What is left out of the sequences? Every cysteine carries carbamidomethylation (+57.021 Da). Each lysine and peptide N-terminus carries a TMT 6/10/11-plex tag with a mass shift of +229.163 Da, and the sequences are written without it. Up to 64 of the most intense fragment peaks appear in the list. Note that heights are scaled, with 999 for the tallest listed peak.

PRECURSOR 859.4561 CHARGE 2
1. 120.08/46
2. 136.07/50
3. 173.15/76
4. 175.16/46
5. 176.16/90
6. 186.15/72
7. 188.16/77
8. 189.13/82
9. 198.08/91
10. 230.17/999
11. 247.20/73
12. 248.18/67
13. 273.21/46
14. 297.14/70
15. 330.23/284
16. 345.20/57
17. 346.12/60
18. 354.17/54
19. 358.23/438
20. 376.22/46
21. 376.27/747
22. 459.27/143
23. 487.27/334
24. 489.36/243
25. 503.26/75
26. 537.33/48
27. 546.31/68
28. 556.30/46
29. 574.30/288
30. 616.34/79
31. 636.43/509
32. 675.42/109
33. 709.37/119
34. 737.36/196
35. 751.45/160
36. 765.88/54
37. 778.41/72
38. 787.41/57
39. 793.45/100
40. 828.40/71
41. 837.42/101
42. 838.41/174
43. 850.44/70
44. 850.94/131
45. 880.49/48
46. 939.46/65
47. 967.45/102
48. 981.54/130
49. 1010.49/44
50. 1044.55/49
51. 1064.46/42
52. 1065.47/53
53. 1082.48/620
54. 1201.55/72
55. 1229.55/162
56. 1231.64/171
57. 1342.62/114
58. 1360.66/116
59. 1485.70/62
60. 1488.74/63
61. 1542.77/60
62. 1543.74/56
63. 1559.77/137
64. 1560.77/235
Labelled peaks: intact tag 230.17; y1 376.27; b7 1082.48; y3 636.43; b1 358.23; b2 487.27; b3 574.30; a1 330.23; y2 489.36; b4 737.36; b5 838.41; y8 1231.64; b8 1229.55; y4 751.45; a2 459.27; precursor-NH3++ 850.94; y6 981.54; a4 709.37; b9 1342.62; b6 967.45; a8 1201.55; precursor-H2O++ 850.44; a3 546.31; a6 939.46; internal TED 346.12; b7-H2O isotope 1065.47; imm Y 136.07; y5 880.49; imm F 120.08; b7-H2O 1064.46
Likeliest peptide: QESYTEDFIK [99%]
Modifications: only the fixed ones
Formula: C72[13C]8H122N14[15N]2O25
Calculated mass: 1716.8976 Da
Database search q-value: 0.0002
Order not fixed by the main ion series: none

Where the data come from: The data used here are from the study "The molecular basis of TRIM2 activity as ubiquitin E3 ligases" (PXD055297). The study's record names Homo sapiens and Mus musculus. The study identifies ubiquitination substrates of the E3 ligase TRIM2 with ubiquitin-specific proximity labelling and TMT proteomics in transfected HEK293-T cells, maps TMEM106B ubiquitination sites and interactors, and profiles the full proteome of wild type versus TRIM2/TRIM3 double knockout mouse stem cell-derived neurons. Sample conditions: method: TMT isobaric labelling, high pH reversed-phase fractionation, nanoLC-MS/MS DDA; fraction: fraction 7. Protease: trypsin. Fragmentation = HCD.